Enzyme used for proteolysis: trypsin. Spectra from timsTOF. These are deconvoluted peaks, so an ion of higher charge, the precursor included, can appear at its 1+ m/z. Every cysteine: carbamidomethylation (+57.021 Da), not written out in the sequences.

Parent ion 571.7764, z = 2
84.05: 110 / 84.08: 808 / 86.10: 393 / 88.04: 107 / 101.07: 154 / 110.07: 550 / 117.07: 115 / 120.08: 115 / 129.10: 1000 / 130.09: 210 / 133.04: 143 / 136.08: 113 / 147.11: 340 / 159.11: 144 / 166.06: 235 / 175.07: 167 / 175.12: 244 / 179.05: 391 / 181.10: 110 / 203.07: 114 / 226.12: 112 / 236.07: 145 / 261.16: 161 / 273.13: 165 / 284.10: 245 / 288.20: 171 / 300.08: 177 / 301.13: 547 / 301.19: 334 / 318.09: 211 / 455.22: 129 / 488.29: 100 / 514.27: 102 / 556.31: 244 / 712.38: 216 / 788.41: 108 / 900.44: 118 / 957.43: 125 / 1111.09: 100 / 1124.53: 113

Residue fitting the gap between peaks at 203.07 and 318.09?
Subtraction gives 115.02, which matches the residue mass of aspartate (D) (115.03).

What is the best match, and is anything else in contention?
  DSDLSHVQNK - 0.99

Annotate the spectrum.
84.05,imm. Q-NH3
84.08,imm. K-NH3
86.10,imm. L/I
88.04,a1
101.07,imm. Q
110.07,imm. H
129.10,y1-H2O
130.09,y1-NH3
147.11,y1
175.07,a2
203.07,b2
261.16,y2
300.08,b3-H2O
318.09,b3
488.29,y4
514.27,y9++
712.38,y6

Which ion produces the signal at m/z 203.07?
m/z 203.07 is b2: the first 2 residues (DS), charge 1+.